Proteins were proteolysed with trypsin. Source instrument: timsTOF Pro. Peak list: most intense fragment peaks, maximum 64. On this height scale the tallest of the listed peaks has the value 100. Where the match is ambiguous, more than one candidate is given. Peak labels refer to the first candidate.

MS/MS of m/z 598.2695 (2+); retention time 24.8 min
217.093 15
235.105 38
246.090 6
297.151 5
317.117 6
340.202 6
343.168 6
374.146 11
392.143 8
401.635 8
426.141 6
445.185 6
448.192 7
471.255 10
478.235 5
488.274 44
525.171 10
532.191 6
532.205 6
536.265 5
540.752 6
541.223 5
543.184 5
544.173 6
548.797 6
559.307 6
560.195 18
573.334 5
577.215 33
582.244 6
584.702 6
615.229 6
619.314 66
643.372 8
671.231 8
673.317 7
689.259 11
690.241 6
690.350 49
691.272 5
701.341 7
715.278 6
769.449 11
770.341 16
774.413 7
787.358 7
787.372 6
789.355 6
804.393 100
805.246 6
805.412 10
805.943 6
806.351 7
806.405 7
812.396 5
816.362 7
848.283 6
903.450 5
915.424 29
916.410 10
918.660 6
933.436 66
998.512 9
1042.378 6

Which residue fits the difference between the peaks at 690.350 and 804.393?
Spacing 114.043 -> asparagine (N), residue mass 114.043.

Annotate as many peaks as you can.
mz,ion
235.105,a2
374.146,internal-MNQ
392.143,b3
471.255,y4-NH3
488.274,y4
540.752,y9 2+
560.195,b5-NH3
577.215,b5
619.314,y5
673.317,y6-NH3
690.241,b6-H2O
690.350,y6
787.372,y7-NH3
804.393,y7
915.424,y8-H2O
916.410,y8-NH3
933.436,y8

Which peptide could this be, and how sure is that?
DFENAMNQVK
Estimated confidence: 99%
Lower-ranked matches: n/a